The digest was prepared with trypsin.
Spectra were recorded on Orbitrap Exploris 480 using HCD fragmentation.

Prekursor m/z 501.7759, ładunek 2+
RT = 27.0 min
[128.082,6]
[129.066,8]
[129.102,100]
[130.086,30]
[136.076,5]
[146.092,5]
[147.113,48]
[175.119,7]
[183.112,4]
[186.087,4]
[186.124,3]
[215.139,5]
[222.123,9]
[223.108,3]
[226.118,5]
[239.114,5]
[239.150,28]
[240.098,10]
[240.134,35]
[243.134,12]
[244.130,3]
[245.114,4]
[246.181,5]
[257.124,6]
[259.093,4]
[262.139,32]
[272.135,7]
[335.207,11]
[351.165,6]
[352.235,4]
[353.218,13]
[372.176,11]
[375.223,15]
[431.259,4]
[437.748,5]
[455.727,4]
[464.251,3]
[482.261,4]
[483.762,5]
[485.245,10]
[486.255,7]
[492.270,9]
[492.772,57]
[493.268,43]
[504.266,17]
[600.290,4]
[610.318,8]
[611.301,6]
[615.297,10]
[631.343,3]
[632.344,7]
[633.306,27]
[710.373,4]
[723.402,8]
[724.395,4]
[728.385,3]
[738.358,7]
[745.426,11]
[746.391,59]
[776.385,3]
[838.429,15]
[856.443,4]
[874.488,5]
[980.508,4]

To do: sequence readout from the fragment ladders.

Given a precursor m/z of 501.7759 and a charge of 2+, the neutral mass equals 1001.537 Da.

y series, C-terminal end first, starting from the mass of water plus a proton (19.018):
y1 147.113: +128.095 = K
y2 262.139: +115.026 = D
y3 375.223: +113.084 = L/I
y4 504.266: +129.043 = E
y5 633.306: +129.040 = E
y6 746.391: +113.085 = L/I
y7 874.488: +128.097 = K
MH+ minus the last y ion: 128.06 = Q

Calculated mass 1001.539 Da; matched peptide QKLEELDK. These steps cannot tell L from I.

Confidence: 0.99
Annotated peaks: {"y1-H2O": 129.102, "y6": 746.391, "prec-H2O++": 492.772, "y1": 147.113, "prec-NH3++": 493.268, "b2-NH3": 240.134, "y2": 262.139, "y1-NH3": 130.086, "b2-H2O": 239.150, "y5": 633.306, "y4": 504.266, "y3": 375.223, "b7-H2O": 838.429, "b3-NH3": 353.218, "LE internal": 243.134, "LEE internal": 372.176, "y5-H2O": 615.297, "b5-H2O": 610.318, "b6-H2O": 723.402, "y4-H2O": 486.255, "b5-NH3": 611.301, "y7": 874.488, "LE-CO internal": 215.139, "y7++": 437.748, "b4-NH3": 482.261, "b7": 856.443, "EE internal": 259.093, "b3-H2O": 352.235, "y2-NH3": 245.114, "y2-H2O": 244.130, "y6-H2O": 728.385}